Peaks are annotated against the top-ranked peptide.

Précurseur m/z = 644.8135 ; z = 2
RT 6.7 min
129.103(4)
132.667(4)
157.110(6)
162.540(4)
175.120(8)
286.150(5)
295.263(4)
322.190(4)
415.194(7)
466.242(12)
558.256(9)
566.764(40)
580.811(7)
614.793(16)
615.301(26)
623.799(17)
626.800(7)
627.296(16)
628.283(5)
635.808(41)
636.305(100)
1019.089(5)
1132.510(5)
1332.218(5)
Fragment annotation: 157.110 (y1-H2O+) | 175.120 (y1+) | 286.150 (b2+) | 415.194 (b3+) | 466.242 (y3+) | 558.256 (y8-NH3++) | 566.764 (y8++) | 635.808 (prec-H2O++) | 636.305 (prec-NH3++) | 1132.510 (y8+)
Peptide call: REEHRDYQR 0.99
PTMs: none; Molecular formula: C52H81N21O18; Calculated mass: 1287.6068 Da; From protein: CO-methylating acetyl-CoA synthase (DEACI_1304, A0A8S0WGF2); Organism: Acididesulfobacillus acetoxydans; Neutral mass: 1287.612 Da; Residues whose order the peaks leave open: H4-D6, Y7-Q8

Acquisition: Sample origin: Acididesulfobacillus acetoxydans. Cleavage enzyme: trypsin. Instrument: Orbitrap Exploris 480, HCD.